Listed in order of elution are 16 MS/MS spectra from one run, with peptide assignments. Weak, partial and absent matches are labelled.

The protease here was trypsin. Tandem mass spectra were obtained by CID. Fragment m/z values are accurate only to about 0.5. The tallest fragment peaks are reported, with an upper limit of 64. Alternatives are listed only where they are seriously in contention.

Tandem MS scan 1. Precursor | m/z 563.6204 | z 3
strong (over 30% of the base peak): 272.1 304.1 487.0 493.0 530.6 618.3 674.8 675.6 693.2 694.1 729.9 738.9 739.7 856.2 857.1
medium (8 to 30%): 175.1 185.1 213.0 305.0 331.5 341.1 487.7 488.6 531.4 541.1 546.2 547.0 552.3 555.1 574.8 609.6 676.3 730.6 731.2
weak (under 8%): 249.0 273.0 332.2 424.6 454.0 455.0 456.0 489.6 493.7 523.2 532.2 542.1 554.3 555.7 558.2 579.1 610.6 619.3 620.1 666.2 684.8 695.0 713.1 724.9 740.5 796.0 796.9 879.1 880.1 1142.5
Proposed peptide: none found

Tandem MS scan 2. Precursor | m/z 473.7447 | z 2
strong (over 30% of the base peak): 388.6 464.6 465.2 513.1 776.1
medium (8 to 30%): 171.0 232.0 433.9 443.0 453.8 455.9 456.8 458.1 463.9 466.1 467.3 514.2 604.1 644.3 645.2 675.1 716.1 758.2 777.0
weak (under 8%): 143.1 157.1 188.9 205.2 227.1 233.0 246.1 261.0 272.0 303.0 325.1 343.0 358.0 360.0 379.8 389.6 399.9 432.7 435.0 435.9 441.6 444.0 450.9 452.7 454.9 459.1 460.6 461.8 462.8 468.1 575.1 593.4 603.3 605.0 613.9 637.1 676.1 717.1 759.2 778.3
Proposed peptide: no confident match

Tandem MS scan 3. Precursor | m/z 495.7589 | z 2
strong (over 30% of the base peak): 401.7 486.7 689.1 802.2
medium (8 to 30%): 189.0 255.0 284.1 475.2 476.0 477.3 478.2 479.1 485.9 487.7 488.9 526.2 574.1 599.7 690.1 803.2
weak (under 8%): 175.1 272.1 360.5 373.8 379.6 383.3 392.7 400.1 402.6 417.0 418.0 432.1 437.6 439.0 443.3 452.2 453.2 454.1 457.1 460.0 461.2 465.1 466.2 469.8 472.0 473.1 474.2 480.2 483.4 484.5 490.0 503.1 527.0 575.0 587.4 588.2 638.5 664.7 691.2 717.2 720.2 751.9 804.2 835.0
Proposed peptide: STIDAENLK
Estimated confidence: very likely, 85%
Not ruled out: something else - long shot, 15%
Annotated peaks: {"b2": 189.0, "b3-H2O": 284.1, "y7^2+": 401.7, "b4": 417.0, "prec-H2O^2+": 486.7, "y4": 503.1, "y5": 574.1, "y5 isotope": 575.0, "y6": 689.1, "y6 isotope": 690.1, "y7": 802.2, "y7 isotope": 803.2}

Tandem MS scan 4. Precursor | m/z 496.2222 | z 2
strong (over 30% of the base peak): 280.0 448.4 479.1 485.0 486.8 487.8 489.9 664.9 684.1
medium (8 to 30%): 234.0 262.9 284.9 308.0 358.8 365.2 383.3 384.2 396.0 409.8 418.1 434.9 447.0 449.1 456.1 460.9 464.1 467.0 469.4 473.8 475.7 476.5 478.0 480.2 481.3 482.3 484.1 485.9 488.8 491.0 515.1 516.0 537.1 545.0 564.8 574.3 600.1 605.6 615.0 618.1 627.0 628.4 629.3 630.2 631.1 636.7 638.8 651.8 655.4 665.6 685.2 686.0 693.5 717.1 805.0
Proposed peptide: no reliable match

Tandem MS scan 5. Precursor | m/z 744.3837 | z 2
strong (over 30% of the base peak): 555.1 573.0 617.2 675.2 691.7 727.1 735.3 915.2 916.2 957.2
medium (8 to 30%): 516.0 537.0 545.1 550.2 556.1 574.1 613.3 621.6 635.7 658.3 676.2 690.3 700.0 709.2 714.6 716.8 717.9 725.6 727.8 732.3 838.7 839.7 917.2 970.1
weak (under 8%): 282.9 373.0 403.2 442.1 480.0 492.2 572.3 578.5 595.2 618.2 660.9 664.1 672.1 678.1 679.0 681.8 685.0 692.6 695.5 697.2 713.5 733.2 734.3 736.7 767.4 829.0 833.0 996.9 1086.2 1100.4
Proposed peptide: unknown

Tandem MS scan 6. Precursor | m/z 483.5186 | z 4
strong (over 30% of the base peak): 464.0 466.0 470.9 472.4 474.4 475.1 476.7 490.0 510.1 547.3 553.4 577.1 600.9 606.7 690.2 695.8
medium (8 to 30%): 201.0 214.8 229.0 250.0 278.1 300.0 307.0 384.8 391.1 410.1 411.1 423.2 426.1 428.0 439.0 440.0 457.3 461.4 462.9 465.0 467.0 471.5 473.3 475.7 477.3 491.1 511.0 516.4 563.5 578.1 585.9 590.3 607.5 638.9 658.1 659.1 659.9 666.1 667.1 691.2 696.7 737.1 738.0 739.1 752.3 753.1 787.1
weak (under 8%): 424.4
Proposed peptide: unidentified

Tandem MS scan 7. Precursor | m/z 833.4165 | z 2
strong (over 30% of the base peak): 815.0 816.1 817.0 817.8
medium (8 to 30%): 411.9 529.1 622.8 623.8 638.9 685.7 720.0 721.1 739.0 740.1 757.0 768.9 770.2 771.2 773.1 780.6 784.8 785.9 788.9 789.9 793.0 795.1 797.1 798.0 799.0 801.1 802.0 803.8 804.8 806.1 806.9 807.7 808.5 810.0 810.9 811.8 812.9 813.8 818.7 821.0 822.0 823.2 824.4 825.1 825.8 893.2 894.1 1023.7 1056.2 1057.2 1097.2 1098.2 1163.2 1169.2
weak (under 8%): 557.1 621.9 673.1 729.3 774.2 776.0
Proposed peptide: unidentified

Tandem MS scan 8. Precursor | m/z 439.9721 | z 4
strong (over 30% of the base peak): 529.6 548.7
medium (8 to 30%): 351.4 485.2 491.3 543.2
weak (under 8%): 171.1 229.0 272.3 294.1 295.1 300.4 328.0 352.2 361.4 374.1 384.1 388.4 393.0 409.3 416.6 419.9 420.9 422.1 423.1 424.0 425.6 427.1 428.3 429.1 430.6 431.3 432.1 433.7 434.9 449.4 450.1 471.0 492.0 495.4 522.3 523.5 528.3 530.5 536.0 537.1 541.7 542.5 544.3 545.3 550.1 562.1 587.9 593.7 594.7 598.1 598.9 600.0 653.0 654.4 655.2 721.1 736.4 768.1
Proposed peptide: LGDYLIHQDDHVFGK
Estimated confidence: very likely, 95%
Annotated peaks: {"y3": 351.4, "y12-H2O^3+": 485.2, "y12^3+": 491.3, "y13^3+": 529.6, "y14^3+": 548.7, "y12^2+": 736.4}

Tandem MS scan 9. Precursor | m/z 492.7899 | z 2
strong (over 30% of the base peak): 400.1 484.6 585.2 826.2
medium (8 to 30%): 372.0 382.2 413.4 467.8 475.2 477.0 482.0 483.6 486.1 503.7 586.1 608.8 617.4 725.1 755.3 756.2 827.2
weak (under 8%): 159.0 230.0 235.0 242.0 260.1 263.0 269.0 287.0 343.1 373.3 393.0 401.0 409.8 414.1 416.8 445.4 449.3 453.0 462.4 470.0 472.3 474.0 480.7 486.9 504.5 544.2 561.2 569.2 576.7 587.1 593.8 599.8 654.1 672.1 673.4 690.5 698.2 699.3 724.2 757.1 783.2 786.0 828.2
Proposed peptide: SAAGLPIDLK
Estimated confidence: likely, 80%
Not ruled out: something else - long shot, 20%
Annotated peaks: {"b2": 159.0, "b3": 230.0, "y2": 260.1, "b4-H2O": 269.0, "b4": 287.0, "a5": 372.0, "b5-H2O": 382.2, "b5": 400.1, "b5 isotope": 401.0, "y8^2+": 413.4, "prec-H2O^2+": 483.6, "prec-NH3^2+": 484.6, "y5": 585.2, "y5 isotope": 586.1, "y6": 698.2, "y6 isotope": 699.3, "b8": 725.1, "y7": 755.3, "y7 isotope": 756.2, "y8": 826.2}

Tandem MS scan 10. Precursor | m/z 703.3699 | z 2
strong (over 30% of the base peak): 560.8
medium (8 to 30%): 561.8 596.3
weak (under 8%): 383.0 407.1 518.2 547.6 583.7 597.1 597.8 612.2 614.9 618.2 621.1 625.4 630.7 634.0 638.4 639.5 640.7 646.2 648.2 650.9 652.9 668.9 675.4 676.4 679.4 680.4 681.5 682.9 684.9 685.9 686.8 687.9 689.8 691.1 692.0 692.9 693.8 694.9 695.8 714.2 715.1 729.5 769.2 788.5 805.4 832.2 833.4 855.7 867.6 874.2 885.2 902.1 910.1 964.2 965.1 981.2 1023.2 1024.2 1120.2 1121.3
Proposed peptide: DVAPPPDPLLSER
Estimated confidence: toss-up, 50%
Not ruled out: something else - toss-up, 50%
Annotated peaks: {"y10^2+": 560.8, "y11^2+": 596.3, "b7": 692.0, "b7 isotope": 692.9, "y9": 1023.2, "y9 isotope": 1024.2}

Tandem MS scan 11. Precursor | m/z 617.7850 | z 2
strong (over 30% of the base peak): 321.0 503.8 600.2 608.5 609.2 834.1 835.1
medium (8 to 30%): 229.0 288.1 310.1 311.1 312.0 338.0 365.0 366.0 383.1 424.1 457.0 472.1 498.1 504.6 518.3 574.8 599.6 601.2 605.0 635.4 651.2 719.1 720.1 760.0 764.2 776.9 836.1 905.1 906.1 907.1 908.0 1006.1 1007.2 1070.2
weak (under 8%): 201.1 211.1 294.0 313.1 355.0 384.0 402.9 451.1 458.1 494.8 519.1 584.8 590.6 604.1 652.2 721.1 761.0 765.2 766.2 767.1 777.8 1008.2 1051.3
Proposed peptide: EVTADDFFYK
Estimated confidence: near certain, 98%
Annotated peaks: {"b2-H2O": 211.1, "b2": 229.0, "y2": 310.1, "b3-H2O": 312.0, "b4-H2O": 383.1, "b4-H2O isotope": 384.0, "y3": 457.0, "y3 isotope": 458.1, "b5-H2O": 498.1, "y8^2+": 503.8, "y4": 604.1, "prec-H2O^2+": 608.5, "y5": 719.1, "b7-H2O": 760.0, "b7-H2O isotope": 761.0, "y6": 834.1, "y7": 905.1, "y8": 1006.1, "y8 isotope": 1007.2, "b9-H2O": 1070.2}

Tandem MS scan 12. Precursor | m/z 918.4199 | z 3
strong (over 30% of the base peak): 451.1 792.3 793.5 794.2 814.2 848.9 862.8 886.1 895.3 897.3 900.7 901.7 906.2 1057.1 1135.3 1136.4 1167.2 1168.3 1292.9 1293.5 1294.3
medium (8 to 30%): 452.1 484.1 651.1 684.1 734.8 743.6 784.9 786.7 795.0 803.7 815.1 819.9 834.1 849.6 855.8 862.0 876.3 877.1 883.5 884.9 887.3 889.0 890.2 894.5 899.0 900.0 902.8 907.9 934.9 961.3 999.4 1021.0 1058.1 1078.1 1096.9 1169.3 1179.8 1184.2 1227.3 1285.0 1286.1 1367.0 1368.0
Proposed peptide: no reliable match

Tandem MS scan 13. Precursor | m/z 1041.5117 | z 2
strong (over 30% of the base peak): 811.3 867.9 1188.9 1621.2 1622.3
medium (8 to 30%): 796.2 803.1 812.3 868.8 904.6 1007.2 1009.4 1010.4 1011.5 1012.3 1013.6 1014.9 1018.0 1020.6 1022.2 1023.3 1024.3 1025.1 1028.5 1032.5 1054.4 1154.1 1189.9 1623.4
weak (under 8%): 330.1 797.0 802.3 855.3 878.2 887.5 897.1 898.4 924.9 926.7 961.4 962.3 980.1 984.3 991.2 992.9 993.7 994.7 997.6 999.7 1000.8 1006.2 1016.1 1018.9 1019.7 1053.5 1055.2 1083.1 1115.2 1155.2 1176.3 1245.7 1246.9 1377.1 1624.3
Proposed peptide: FSLLPNQQAADEELSTYR
Estimated confidence: likely, 80%
Not ruled out: something else - long shot, 20%
Annotated peaks: {"b3-H2O": 330.1, "y14^2+": 811.3, "y15^2+": 867.9, "b9": 999.7, "prec-H2O^2+": 1032.5, "b10-NH3": 1053.5}

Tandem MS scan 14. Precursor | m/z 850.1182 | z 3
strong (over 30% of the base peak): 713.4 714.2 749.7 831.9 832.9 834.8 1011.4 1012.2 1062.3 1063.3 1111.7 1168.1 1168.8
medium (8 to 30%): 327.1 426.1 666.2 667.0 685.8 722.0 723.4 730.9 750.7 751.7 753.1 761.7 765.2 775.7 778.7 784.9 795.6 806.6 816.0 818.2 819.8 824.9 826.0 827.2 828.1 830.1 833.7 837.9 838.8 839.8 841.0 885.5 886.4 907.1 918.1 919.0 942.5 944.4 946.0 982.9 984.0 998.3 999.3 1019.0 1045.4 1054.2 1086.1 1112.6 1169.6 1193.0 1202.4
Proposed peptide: NVLVTGGAGYIGSHTTLQLLEGGYK
Estimated confidence: near certain, 99%
Annotated peaks: {"b3": 327.1, "b4": 426.1, "y6": 666.2, "b16^2+": 765.2, "b18^2+": 885.5, "y17^2+": 919.0, "b19^2+": 942.5, "y19^2+": 982.9, "y20^2+": 1011.4, "b11": 1045.4, "y21^2+": 1062.3, "y22^2+": 1111.7, "y23^2+": 1168.1}

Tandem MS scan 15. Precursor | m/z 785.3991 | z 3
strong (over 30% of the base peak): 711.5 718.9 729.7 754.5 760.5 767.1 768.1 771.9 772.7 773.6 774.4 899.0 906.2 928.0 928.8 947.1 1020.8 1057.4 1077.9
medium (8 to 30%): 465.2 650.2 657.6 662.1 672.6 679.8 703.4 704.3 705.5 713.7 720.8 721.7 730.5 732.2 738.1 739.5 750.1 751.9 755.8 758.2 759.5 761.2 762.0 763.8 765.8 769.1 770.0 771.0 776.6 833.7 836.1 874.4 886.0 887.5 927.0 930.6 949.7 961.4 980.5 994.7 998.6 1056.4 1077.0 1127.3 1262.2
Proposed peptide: unknown

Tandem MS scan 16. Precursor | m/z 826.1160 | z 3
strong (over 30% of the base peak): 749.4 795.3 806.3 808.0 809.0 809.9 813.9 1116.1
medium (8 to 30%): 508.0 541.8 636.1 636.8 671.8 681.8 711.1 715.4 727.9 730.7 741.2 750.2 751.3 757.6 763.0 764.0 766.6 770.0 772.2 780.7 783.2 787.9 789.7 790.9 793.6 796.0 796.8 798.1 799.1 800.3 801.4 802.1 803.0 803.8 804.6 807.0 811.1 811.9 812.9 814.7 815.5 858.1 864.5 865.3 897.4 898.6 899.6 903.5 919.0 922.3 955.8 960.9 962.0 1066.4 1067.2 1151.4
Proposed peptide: LDELSLVDNATTATAIVLQYVAR
Estimated confidence: likely, 70%
Not ruled out: something else - long shot, 30%
Annotated peaks: {"b12^2+": 636.8, "y6": 749.4, "b16-H2O^2+": 806.3, "b17^2+": 864.5, "y17^2+": 903.5, "b21^2+": 1116.1}